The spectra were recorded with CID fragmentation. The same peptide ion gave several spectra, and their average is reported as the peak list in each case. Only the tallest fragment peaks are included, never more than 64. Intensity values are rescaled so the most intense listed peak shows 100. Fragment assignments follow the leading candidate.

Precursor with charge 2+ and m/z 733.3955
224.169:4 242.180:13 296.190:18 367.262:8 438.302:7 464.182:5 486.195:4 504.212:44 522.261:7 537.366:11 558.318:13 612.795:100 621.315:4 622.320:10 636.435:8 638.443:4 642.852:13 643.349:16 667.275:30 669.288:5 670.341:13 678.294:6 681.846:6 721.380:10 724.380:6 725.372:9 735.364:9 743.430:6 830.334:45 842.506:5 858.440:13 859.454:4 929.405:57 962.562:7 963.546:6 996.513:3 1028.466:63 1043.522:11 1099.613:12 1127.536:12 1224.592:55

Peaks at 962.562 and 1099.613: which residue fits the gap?
Peak-to-peak difference 137.051; matches histidine (H), residue mass 137.059.

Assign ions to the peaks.
504.212  y_5
667.275  y_6
830.334  y_7
929.405  y_8
1028.466  y_9
1127.536  y_10
1224.592  y_11
612.795  y_11^2
242.180  b_2
438.302  b_4
537.366  b_5
636.435  b_6
962.562  b_8
1099.613  b_9
642.852  b_12^2
224.169  b_2-H2O
724.380  precursor-H2O^2
296.190  PVV internal
464.182  YYH internal
558.318  PVVVY internal
721.380  PVVVYY internal
643.349  b_12^2 iso1

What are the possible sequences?
KLPVVVYYHGGAY
Est. probability: 99%
Not ruled out: -

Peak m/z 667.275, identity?
The signal at m/z 667.275 is annotated y_6: the last 6 residues (YHGGAY), charge 1+.

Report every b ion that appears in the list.
b2, b4, b5, b6, b8, b9 and b12.

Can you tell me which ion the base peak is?
You are looking at y_11^2 at m/z 612.795, which corresponds to the last 11 residues (PVVVYYHGGAY), charge 2+.

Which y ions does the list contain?
y5, y6, y7, y8, y9, y10 and y11.